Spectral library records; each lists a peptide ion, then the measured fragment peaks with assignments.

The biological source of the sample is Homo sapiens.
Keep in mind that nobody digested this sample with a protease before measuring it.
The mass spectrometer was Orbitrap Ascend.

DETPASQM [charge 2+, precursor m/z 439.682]
(110.071, 155), (120.081, 128), (129.102, 200), (133.032, 315), (135.035, 183),
(136.076, 157), (141.102, 249) (internal PA-CO), (150.059, 636) (y1), (167.082, 228), (169.098, 261) (internal PA),
(181.061, 399), (199.072, 208), (213.087, 214), (216.098, 390) (internal SQ), (217.082, 1000) (a2),
(238.119, 289) (internal PAS-H2O), (245.077, 737) (b2), (252.135, 119), (256.129, 228) (internal PAS), (260.107, 277) (y2-H2O),
(261.091, 394) (y2-NH3), (328.116, 156) (b3-H2O), (330.113, 166), (339.166, 123), (340.198, 160),
(346.125, 319) (b3), (348.123, 290) (y3-NH3), (357.177, 114) (internal TPAS), (366.178, 137), (384.188, 179) (internal PASQ),
(399.153, 187), (421.148, 291), (421.202, 117), (421.833, 178), (514.217, 196) (b5),
(533.239, 304) (y5), (581.237, 166), (583.241, 180) (b6-H2O), (599.257, 125), (634.288, 193) (y6)
Match confidence: confident

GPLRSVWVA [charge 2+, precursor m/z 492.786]
(120.081, 40), (129.102, 12), (130.065, 96), (159.092, 116) (W immonium), (159.113, 26),
(170.060, 14), (187.086, 31), (189.124, 76) (y2), (199.181, 12), (227.176, 13),
(241.134, 14), (258.160, 53) (internal VW-CO), (286.156, 21) (internal VW), (362.220, 14), (424.267, 32) (b4),
(511.299, 19) (b5), (528.332, 14), (582.373, 79) (a6), (592.358, 14) (b6-H2O), (610.368, 182) (b6),
(642.372, 12), (664.416, 70), (666.387, 18), (709.433, 63), (717.406, 13) (y6),
(738.462, 27), (739.425, 37) (internal PLRSVW), (751.422, 17), (752.463, 38), (765.466, 15),
(766.459, 126), (768.452, 377) (a7), (778.437, 20) (b7-H2O), (796.447, 1000) (b7), (822.502, 25),
(830.490, 14) (y7), (850.495, 59), (867.523, 251) (a8), (870.484, 19), (895.517, 236) (b8)
Match confidence: confident